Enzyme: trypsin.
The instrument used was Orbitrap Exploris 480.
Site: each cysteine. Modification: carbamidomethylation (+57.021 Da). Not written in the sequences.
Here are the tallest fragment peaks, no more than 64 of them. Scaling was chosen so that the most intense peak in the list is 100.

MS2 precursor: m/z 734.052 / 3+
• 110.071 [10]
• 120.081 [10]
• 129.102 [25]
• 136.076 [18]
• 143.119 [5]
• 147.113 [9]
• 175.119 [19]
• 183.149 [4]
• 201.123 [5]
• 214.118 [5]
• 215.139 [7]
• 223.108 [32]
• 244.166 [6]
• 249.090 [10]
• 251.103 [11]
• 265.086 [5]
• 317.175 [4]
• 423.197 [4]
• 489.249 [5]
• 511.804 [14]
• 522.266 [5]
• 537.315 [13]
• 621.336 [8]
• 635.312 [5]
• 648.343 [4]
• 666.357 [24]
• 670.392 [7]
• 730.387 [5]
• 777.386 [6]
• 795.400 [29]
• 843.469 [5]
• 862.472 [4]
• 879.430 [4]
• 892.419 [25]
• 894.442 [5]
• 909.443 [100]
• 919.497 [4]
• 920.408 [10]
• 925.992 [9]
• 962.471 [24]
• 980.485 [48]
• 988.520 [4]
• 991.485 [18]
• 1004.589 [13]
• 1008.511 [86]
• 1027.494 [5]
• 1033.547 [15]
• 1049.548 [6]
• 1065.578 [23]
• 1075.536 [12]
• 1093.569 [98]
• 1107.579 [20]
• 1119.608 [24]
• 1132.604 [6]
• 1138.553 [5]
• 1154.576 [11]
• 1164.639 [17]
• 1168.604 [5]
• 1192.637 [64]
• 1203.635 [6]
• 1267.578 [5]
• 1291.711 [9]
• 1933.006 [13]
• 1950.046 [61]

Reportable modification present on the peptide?
No, there is none to report.

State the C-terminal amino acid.
Arginine, written R.

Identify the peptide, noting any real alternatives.
SYVERPFTLVVNEEAYKR, almost certain

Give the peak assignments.
175.119 y1, 537.315 y4, 666.357 y5, 795.400 y6, 909.443 y7, 1008.511 y8, 1107.579 y9, 925.992 y15 2+, 1950.046 y16, 251.103 b2, 635.312 b5, 879.430 b7, 980.485 b8, 1093.569 b9, 1192.637 b10, 1291.711 b11, 648.343 y5-H2O, 777.386 y6-H2O, 892.419 y7-NH3, 991.485 y8-NH3, 1203.635 y10-NH3, 1933.006 y16-NH3, 962.471 b8-H2O, 223.108 a2, 1065.578 a9, 1164.639 a10, 214.118 int. VN, 215.139 int. TL, 120.081 imm F, 136.076 imm Y

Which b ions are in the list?
b2, b5, b7, b8, b9, b10 and b11.

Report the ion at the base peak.
The ion y7 gives the peak at m/z 909.443; it corresponds to the last 7 residues (NEEAYKR), charge 1+.